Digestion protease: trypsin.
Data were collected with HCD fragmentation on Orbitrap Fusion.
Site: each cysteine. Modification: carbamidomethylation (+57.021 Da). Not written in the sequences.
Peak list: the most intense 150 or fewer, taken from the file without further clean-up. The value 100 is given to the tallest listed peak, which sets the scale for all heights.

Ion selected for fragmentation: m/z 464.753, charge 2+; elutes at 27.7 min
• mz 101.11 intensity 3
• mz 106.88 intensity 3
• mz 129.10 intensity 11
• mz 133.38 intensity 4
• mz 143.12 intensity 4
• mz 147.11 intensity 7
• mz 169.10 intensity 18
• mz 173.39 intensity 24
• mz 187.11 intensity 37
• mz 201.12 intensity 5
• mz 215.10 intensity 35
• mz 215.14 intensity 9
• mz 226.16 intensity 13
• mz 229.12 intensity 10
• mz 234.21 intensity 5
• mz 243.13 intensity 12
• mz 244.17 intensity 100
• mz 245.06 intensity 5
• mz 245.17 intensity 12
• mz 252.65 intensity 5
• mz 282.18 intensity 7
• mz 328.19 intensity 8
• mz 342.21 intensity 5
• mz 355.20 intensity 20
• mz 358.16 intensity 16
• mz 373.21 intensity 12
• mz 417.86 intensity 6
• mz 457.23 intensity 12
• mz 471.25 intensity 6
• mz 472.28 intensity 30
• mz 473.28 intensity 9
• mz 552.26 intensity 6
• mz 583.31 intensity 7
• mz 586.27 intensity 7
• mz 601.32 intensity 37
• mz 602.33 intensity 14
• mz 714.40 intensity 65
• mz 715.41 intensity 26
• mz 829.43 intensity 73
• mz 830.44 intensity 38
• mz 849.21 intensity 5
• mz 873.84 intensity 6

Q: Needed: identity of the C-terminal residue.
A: Lysine (K).

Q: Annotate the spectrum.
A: 147.11 = y1 +K, 244.17 = y2 +P, 373.21 = y3 +E, 472.28 = y4 +V, 601.32 = y5 +E, 714.40 = y6 +L, 829.43 = y7 +D, 215.10 = b2 +VD, 328.19 = b3 +L, 457.23 = b4 +E, 129.10 = y1-H2O, 226.16 = y2-H2O, 355.20 = y3-H2O, 583.31 = y5-H2O, 187.11 = a2, 201.12 = DL-CO internal, 215.14 = LE-CO internal, 229.12 = DL internal, 243.13 = LE internal, 342.21 = LEV internal, 358.16 = DLE internal, 471.25 = LEVE internal, 101.11 = imm K, 245.17 = y2 iso1, 473.28 = y4 iso1, 602.33 = y5 iso1, 715.41 = y6 iso1, 830.44 = y7 iso1

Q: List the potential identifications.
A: VDLEVEPK (99%)

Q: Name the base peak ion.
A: m/z 244.17 represents y2, namely the last 2 residues (PK), charge 1+.

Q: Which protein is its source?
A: Proline--tRNA ligase (proS, A0A0D8FWE4), residues 245 to 252.